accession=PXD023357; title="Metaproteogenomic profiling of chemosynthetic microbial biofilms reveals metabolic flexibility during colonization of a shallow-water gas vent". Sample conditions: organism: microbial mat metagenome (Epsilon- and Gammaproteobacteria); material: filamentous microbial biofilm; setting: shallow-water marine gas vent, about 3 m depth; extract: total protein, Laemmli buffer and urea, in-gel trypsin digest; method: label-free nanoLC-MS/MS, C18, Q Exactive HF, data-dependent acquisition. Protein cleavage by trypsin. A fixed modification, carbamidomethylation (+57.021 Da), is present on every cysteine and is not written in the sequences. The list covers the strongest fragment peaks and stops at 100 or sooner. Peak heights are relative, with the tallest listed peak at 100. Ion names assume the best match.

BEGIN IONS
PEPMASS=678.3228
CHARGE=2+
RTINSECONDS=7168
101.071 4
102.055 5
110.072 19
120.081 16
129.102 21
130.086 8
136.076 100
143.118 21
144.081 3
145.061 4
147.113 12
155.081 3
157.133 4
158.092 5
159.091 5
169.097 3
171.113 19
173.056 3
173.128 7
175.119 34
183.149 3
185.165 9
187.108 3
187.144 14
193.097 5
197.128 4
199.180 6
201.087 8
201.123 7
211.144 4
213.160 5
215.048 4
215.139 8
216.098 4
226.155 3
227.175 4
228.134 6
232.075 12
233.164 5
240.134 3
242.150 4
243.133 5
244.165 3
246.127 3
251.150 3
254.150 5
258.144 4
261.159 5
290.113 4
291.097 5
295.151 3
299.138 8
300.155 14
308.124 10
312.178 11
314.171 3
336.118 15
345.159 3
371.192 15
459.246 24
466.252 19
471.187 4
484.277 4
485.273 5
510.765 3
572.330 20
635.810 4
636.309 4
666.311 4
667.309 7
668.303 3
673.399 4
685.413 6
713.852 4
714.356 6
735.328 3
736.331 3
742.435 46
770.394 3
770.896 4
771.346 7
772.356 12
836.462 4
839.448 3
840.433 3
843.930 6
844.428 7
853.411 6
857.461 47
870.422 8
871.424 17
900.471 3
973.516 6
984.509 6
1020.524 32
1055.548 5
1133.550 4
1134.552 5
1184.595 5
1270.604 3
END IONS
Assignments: y1 = 175.119 | y2 = 312.178 | y3 = 459.246 | y4 = 572.330 | y5 = 685.413 | y6 = 742.435 | y7 = 857.461 | y8 = 1020.524 | y8^2 = 510.765 | b2 = 173.056 | b3 = 336.118 | y1-17 = 158.092 | y2-17 = 295.151 | y7-18 = 839.448 | y7-17 = 840.433 | a2 = 145.061 | a3 = 308.124 | int GL-28 = 143.118 | int GL = 171.113 | int LI-28 = 199.180 | int LI = 227.175 | int IF-28 = 233.164 | int IF = 261.159 | Imm-H = 110.072 | Imm-F = 120.081 | Imm-Y = 136.076
Match: DGYYDGLIFHR [almost certain, 99%]
Precursor error: +0.3 ppm
Matched intensity: 51%
Backbone bonds with an ion: 9 of 10